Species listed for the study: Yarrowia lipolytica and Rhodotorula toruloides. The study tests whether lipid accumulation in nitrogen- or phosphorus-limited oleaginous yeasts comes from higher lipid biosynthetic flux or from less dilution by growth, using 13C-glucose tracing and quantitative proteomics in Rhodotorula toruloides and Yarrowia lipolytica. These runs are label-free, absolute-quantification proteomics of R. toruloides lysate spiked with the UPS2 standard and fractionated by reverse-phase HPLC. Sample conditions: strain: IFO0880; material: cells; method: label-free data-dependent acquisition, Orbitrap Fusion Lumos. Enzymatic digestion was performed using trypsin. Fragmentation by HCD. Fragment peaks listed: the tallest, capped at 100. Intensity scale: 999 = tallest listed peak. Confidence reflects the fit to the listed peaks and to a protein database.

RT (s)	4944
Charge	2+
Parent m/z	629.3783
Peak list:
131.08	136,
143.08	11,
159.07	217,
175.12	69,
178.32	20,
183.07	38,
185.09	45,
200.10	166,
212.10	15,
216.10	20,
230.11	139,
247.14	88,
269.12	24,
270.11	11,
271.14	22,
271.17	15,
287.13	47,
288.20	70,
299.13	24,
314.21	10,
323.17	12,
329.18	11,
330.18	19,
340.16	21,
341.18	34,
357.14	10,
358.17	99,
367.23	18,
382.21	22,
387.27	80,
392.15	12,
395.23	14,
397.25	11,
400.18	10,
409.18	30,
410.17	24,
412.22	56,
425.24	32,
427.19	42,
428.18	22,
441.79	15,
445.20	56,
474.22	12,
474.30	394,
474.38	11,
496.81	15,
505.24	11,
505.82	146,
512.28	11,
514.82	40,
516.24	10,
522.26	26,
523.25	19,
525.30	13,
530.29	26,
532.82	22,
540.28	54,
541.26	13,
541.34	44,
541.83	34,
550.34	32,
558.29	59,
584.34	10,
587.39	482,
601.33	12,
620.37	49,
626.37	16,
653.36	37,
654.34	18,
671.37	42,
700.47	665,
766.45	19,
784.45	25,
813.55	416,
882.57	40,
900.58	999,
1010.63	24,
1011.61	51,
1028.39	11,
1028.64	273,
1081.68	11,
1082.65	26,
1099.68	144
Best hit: SAAQSLLLSVIR
Confidence: almost certain
PTMs: none
Calculated mass: 1256.7452 Da
Precursor error: -2.5 ppm
Explained intensity: 89%
Cleavages seen: 10 of 11
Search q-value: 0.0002
Measured neutral mass: 1256.742 Da
Labelled peaks:
m/z 131.08: a(2)
m/z 143.08: internal-AA
m/z 159.07: b(2)
m/z 175.12: y(1)
m/z 200.10: internal-AQ
m/z 212.10: b(3)-H2O
m/z 216.10: internal-QS
m/z 230.11: b(3)
m/z 269.12: internal-AQS-H2O
m/z 271.14: internal-AAQ
m/z 271.17: y(2)-NH3
m/z 287.13: internal-AQS
m/z 288.20: y(2)
m/z 314.21: internal-SLL
m/z 329.18: internal-QSL
m/z 330.18: a(4)
m/z 340.16: b(4)-H2O
m/z 358.17: b(4)
m/z 387.27: y(3)
m/z 427.19: b(5)-H2O
m/z 428.18: b(5)-NH3
m/z 441.79: y(8)-H2O^2
m/z 445.20: b(5)
m/z 474.30: y(4)
m/z 505.82: y(9)-H2O^2
m/z 514.82: y(9)^2
m/z 530.29: a(6)
m/z 540.28: b(6)-H2O
m/z 541.26: b(6)-NH3
m/z 541.34: y(10)-H2O^2
m/z 541.83: y(10)-NH3^2
m/z 550.34: y(10)^2
m/z 558.29: b(6)
m/z 587.39: y(5)
m/z 620.37: precursor-H2O^2
m/z 653.36: b(7)-H2O
m/z 654.34: b(7)-NH3
m/z 671.37: b(7)
m/z 700.47: y(6)
m/z 766.45: b(8)-H2O
m/z 784.45: b(8)
m/z 813.55: y(7)
m/z 882.57: y(8)-H2O
m/z 900.58: y(8)
m/z 1010.63: y(9)-H2O
m/z 1011.61: y(9)-NH3
m/z 1028.64: y(9)
m/z 1081.68: y(10)-H2O
m/z 1082.65: y(10)-NH3
m/z 1099.68: y(10)